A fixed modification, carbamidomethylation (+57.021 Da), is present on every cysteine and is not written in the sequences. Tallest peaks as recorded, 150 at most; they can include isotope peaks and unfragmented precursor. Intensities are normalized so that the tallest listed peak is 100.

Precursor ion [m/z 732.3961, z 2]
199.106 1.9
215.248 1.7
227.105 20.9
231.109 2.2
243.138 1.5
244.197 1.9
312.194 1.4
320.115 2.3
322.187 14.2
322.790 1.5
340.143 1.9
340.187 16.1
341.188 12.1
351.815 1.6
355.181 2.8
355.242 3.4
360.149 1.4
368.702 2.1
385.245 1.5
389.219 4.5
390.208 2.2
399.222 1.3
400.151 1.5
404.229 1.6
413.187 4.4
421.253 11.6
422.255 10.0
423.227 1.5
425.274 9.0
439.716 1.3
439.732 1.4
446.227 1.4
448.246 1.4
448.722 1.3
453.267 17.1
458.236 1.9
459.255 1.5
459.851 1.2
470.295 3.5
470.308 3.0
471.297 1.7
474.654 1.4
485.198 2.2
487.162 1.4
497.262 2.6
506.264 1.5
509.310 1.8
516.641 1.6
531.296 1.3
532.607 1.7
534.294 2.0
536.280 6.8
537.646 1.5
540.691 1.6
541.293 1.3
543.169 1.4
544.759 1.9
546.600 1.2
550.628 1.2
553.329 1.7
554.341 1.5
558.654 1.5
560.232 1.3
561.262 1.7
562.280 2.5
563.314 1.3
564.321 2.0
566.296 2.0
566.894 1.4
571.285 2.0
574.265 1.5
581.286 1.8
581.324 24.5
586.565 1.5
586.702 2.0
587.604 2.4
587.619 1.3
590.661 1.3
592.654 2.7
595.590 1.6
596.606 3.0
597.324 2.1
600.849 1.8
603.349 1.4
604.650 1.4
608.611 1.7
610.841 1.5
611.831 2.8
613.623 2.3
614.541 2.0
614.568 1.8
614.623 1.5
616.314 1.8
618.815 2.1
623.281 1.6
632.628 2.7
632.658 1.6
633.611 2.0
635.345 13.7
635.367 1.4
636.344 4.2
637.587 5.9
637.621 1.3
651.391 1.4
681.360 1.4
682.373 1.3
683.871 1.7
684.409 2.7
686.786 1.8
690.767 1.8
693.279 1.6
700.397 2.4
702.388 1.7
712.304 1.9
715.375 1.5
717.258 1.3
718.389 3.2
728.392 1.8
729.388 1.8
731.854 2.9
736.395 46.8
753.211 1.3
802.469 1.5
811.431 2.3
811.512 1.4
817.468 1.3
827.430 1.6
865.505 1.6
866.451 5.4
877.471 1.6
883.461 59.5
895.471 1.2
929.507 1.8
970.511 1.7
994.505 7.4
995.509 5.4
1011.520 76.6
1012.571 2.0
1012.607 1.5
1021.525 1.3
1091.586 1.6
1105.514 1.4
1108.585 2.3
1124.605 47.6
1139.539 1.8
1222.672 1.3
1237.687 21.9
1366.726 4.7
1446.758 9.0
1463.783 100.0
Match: PEILQFTVDVFR
Conf.: 99%
Calculated monoisotopic mass: 1462.7820 Da
Intensity explained: 65%
Observed mass: 1462.778 Da
Order not fixed by the main ion series: F11-R12
Matched peaks: y2 = 322.187; y3 = 421.253; y4 = 536.280; y5 = 635.345; y6 = 736.395; y6^2+ = 368.702; y7 = 883.461; y8 = 1011.520; y8^2+ = 506.264; y9 = 1124.605; y10 = 1237.687; y11 = 1366.726; y11^2+ = 683.871; b3 = 340.187; b4 = 453.267; b5 = 581.324; b6 = 728.392; y3-17 = 404.229; y6-18 = 718.389; y8-18^2+ = 497.262; y10-17^2+ = 610.841; b5-18 = 563.314; b7-18 = 811.431; a2 = 199.106; a3 = 312.194; a4 = 425.274; a5 = 553.329; a6 = 700.397; parent = 1463.783; internal LQF = 389.219; y5 isotope = 636.344

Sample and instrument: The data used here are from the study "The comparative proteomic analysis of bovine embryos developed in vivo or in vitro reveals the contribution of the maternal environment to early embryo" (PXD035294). Species sampled: Bos taurus. Digestion was done with trypsin. Acquisition instrument: timsTOF.